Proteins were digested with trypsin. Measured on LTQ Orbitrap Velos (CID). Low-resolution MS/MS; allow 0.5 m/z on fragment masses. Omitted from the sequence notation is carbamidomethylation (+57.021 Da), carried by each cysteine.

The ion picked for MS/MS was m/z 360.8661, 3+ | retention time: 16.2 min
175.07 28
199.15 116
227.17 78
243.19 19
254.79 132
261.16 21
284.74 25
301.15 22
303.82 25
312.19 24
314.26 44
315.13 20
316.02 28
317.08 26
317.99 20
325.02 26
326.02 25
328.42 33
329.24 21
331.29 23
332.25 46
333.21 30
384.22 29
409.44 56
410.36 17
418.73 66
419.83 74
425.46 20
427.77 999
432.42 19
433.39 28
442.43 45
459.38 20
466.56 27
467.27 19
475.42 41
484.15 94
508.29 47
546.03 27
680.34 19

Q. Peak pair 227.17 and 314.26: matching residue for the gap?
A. The interval measures 87.09 and matches serine (S), residue mass 87.03.

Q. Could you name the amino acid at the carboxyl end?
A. Arginine (R).

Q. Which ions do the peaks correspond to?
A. y1+ +R (175.07), y4+ +PVH (508.29), y4++ (254.79), y6+ +GD (680.34), y8++ +SS (427.77), y9++ +I (484.15), b2+ +II (227.17), b3+ +S (314.26), a2+ (199.15)

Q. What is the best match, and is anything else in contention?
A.
* IISSGDPVHR - 0.99

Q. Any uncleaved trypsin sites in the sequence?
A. Count: 0.

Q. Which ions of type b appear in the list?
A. b2 and b3.